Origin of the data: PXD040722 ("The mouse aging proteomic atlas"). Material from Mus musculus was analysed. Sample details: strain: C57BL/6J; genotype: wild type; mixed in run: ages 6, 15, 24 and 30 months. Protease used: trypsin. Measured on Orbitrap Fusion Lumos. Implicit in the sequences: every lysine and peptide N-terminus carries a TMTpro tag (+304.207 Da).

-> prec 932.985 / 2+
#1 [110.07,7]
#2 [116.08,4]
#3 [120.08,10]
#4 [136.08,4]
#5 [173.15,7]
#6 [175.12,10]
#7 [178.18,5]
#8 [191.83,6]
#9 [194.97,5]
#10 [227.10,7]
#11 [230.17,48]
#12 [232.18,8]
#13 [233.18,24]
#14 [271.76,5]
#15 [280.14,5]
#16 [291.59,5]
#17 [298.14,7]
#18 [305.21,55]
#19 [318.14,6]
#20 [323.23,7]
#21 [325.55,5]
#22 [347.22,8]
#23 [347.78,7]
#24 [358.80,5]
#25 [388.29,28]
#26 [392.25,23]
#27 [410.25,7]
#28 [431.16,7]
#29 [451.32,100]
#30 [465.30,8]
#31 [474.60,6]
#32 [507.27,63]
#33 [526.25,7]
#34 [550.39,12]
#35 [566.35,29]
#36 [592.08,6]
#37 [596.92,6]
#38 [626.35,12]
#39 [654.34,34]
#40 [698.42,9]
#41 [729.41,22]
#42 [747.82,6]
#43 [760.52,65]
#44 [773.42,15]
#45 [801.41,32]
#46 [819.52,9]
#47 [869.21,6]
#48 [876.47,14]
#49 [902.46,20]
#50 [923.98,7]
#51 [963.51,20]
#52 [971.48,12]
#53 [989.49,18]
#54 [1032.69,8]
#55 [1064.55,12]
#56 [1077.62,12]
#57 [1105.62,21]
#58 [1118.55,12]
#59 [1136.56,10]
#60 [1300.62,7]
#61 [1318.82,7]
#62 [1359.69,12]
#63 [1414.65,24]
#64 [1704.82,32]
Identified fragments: 451.32 y1 +K; 566.35 y2 +D; 729.41 y3 +Y; 876.47 y4 +F; 963.51 y5 +S; 1064.55 y6 +T; 392.25 b1 +S; 507.27 b2 +D; 654.34 b3 +F; 801.41 b4 +F; 902.46 b5 +T; 989.49 b6 +S; 1136.56 b7 +F; 1414.65 b9 +YD; 971.48 b6-18; 1118.55 b7-18; 626.35 a3; 773.42 a4; 923.98 parent-18^2+; 120.08 imm(F); 136.08 imm(Y); 305.21 intact tag
Top candidate: SDFFTSFYDK (confident)
Modified residues: only the fixed ones
Formula: C76[13C]14H127N13[15N]4O25
Share of listed intensity explained: 54%
Cleavages seen: 9 of 9
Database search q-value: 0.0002
Precursor neutral mass: 1863.955 Da